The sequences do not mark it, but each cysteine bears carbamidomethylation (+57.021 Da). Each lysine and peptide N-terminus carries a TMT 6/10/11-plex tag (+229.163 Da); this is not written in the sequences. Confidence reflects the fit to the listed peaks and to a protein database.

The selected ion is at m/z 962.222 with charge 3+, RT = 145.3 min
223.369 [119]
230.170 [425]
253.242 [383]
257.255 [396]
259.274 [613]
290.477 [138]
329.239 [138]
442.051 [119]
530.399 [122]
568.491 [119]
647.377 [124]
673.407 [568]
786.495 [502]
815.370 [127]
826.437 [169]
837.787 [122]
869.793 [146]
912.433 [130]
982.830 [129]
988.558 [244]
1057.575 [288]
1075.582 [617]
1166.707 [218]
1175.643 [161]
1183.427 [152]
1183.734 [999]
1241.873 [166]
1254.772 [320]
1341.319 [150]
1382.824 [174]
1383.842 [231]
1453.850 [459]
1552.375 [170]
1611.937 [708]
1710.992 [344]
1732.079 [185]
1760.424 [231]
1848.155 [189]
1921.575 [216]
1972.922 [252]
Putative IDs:
* VSLSGISDSVVGTAQAPSAVSRPIK - probable, 90%
PTMs: only the fixed ones; Formula: C120[13C]8H220N32[15N]2O40; Calculated mass: 2883.6435 Da; Source protein: Contactin 1 (MGAL_10B010122, A0A8B6E9I2); Protein positions: 373-397; Taxon: Mytilus galloprovincialis; Neutral mass: 2883.644 Da; Order not shown by the fragments: S2-G5, S7-D8, G12-A14, P17-K25
Fragment annotation: y9 1183.734, y10 1254.772, y11 1382.824, y14 1611.937, y15 1710.992, b1 329.239, b5 673.407, b6 786.495, b8 988.558, b9 1075.582, y9-NH3 1166.707, b9-H2O 1057.575, cleaved tag 230.170

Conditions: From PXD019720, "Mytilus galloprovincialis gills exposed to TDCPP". Species of origin: Mytilus galloprovincialis. Sample details: run type: fraction series; material: gills; mixed conditions: control, solvent control (acetone) and TDCPP 10 µg/L at 7 and 28 days; extract: high pH reversed-phase peptide fraction; fraction: fraction 7. For digestion, trypsin was used. Spectra from LTQ Orbitrap Elite.